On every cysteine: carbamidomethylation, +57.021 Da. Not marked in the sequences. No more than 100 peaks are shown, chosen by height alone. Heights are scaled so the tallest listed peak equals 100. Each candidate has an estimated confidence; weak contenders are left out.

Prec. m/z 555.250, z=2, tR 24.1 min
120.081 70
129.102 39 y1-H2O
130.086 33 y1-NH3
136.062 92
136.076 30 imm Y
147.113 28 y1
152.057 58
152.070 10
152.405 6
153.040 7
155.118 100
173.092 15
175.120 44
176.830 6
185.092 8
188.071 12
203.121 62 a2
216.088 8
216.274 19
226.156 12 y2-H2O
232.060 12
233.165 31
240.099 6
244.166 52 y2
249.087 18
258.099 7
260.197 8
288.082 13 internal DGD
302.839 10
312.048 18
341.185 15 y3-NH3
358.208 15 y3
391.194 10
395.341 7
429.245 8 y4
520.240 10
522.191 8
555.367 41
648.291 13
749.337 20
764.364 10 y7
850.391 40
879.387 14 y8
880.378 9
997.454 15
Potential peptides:
1. VMDGDYANPK - 99%
Modified residues: none | Chemical formula: C47H72N12O17S | Calculated monoisotopic mass: 1108.4859 Da | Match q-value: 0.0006 | Neutral mass: 1108.485 Da | Stretches of unproven order: V1-M2, G4-Y6

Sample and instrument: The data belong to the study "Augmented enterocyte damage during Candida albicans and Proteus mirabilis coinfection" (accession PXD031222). Species listed for the study: Candida albicans and Proteus mirabilis HI4320. Sample conditions: strain: HI4320; medium: KBM cell culture medium; treatment: none (unconditioned medium); time: 5 h. Digestion enzyme: trypsin. Analysis was carried out on Q Exactive HF.